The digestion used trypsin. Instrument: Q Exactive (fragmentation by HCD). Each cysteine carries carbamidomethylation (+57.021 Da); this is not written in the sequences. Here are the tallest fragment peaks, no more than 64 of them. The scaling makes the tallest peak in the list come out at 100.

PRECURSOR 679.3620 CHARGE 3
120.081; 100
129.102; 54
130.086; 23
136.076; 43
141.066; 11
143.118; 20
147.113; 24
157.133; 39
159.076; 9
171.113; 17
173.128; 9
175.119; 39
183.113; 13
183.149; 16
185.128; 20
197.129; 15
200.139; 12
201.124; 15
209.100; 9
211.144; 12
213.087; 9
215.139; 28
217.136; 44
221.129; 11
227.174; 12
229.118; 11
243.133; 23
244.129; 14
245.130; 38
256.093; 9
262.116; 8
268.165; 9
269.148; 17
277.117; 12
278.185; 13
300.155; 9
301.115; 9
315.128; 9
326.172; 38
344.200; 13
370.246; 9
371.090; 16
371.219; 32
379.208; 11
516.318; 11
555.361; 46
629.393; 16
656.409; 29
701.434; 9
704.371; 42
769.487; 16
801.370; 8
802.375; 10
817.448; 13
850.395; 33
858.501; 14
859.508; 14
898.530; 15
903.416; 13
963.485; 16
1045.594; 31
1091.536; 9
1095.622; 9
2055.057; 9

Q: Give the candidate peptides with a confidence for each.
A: MLVLCNPYFEITPIGIR
How sure: 99%

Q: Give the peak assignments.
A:
| m/z | ion |
|---|---|
| 175.12 | y1 |
| 555.36 | y5 |
| 278.19 | y5^2 |
| 656.41 | y6 |
| 769.49 | y7 |
| 898.53 | y8 |
| 1045.59 | y9 |
| 245.13 | b2 |
| 344.20 | b3 |
| 217.14 | a2 |
| 268.17 | internal-PIG |
| 120.08 | imm(F) |
| 136.08 | imm(Y) |